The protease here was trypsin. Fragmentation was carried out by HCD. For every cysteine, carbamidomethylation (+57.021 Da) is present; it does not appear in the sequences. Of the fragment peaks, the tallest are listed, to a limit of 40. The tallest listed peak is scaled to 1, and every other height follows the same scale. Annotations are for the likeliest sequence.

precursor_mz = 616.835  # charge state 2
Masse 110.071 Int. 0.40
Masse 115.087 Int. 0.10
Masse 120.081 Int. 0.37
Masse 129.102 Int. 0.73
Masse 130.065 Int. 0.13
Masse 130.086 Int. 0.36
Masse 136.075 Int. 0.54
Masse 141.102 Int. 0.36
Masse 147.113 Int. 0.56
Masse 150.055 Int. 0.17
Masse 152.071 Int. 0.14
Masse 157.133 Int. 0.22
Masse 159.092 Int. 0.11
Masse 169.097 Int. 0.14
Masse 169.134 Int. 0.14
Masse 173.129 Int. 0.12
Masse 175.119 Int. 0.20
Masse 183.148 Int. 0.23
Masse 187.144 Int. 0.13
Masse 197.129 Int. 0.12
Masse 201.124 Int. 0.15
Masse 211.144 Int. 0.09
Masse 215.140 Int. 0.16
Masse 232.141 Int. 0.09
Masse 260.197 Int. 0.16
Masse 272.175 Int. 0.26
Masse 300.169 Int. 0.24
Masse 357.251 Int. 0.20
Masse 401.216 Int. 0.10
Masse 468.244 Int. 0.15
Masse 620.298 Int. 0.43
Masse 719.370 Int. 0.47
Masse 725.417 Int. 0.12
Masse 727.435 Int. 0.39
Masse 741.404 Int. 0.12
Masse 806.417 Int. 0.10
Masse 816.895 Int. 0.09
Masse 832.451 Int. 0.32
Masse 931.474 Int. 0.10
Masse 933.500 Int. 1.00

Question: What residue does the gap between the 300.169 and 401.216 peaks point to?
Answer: Gap of 101.047 observed, consistent with residue mass 101.048 for threonine (T).

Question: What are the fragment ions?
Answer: 175.119 (y1 +R), 620.298 (y5), 719.370 (y6 +V), 832.451 (y7 +L), 933.500 (y8 +T), 300.169 (b2 +LW), 401.216 (b3 +T), 272.175 (a2), 159.092 (Imm-W)

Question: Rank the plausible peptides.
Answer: LWTLVSEQTR
How sure: 0.99

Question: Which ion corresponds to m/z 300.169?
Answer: m/z 300.169: b2, the first 2 residues (LW), charge 1+.